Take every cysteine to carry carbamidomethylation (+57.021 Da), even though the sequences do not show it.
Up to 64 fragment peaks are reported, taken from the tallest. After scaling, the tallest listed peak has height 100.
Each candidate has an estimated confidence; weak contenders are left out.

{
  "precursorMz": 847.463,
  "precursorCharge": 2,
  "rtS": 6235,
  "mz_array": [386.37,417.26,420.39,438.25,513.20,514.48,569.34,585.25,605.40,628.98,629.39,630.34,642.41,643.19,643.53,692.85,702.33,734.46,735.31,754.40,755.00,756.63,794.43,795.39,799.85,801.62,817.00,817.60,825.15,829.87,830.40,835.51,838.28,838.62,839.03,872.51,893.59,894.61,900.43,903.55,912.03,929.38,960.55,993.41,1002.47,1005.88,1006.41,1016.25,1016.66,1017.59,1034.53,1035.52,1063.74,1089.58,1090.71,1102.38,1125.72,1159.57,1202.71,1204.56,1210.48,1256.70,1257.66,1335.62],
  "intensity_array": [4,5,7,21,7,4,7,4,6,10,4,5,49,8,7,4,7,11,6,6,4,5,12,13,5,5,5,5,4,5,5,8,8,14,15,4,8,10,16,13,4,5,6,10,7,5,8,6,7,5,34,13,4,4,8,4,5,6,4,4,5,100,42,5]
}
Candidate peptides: {"PIVQPGPGVDFGLLER": "fairly confident"}
Mods: none
Formula: C78H124N20O22
Theoretical neutral mass: 1692.9199 Da
Bond coverage: 4 of 15
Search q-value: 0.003
Protein match: Protein transport protein SEC23 (AB1Y20_010625, A0AB34IP75)
Position in protein: 110-125
Species: Prymnesium parvum
Measured neutral mass: 1692.911 Da
Residues the ladder does not order: P1-Q4, G6-D10, F11-L13, L14-R16
Peak assignments:
417.26  y3
734.46  y6
1159.57  y11
1256.70  y12
628.98  y12 2+
438.25  b4
960.55  b10
569.34  y5-H2O
420.39  b4-H2O
1089.58  b11-H2O
1090.71  b11-NH3
838.62  p-H2O 2+
735.31  y6 M+1
1257.66  y12 M+1

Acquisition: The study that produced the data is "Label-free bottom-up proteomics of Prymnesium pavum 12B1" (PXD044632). The analysed material came from Prymnesium parvum. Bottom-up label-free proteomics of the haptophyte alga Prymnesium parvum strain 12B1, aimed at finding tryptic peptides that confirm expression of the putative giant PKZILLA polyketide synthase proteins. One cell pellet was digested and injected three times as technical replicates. Conditions of this sample: strain: 12B1; material: lyophilized cell pellet; extract: tryptic peptides (urea/SDS lysate). Cleaved with trypsin. The instrument was Orbitrap Fusion, and the fragmentation method was CID. MS2 resolution: low (0.5 m/z tolerance).